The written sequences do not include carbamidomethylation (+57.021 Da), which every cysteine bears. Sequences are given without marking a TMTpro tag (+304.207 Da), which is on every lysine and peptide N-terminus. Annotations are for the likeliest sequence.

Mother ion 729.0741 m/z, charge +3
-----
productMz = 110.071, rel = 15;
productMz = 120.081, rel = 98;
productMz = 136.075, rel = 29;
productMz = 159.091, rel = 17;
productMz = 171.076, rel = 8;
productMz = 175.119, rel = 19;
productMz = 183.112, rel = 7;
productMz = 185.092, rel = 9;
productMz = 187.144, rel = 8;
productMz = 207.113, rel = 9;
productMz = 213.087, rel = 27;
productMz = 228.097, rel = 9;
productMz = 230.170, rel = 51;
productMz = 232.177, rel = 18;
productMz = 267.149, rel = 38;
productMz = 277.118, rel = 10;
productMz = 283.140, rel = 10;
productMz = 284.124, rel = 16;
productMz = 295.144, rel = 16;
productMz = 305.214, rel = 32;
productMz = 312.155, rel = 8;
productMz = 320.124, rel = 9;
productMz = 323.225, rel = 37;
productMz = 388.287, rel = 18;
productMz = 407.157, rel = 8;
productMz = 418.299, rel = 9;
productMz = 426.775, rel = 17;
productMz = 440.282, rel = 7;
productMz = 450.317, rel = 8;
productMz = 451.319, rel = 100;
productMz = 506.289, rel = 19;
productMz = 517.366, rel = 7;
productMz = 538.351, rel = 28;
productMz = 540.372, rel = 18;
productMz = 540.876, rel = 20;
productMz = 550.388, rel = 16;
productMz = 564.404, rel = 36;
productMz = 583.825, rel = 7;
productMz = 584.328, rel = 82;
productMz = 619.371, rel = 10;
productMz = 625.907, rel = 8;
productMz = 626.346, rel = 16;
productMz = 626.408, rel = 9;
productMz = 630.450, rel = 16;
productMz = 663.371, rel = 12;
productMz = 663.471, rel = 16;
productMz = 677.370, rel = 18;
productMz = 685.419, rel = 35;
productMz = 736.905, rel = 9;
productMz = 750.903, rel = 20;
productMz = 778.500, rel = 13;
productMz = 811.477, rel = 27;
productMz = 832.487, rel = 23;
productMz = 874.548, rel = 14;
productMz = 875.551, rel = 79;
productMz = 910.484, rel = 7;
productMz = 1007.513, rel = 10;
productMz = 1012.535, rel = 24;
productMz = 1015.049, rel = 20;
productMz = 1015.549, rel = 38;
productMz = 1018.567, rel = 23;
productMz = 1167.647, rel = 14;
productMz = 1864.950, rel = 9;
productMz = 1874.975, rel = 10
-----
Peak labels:
mz,ion
451.319,y1 +K
538.351,y2 +S
685.419,y3 +F
832.487,y4 +F
1018.567,y5 +W
426.775,b2^2 +KD
1167.647,b5 +AED
584.328,b5^2
677.370,b6^2 +W
750.903,b7^2 +F
120.081,imm(F)
159.091,imm(W)
305.214,cleaved tag
Top hit: KDAEDWFFSK
Estimated probability: 99%
Alternatives: nothing close
Mods: only the fixed ones | Elemental formula: C84[13C]21H156N16[15N]6O27 | Error: -1.5 ppm | Cleavages seen: 6 of 9 | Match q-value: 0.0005 | From protein: Keratin, type I cytoskeletal 17 (KRT17, Q04695) | Residues: 269-278 | Protein's organism: Homo sapiens | Observed mass: 2184.200 Da | Order not fixed by the main ion series: K1-D2, A3-D5

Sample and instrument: Species sampled: Homo sapiens. The proteins underwent trypsin digestion. Data were collected with HCD fragmentation on Orbitrap Exploris 480.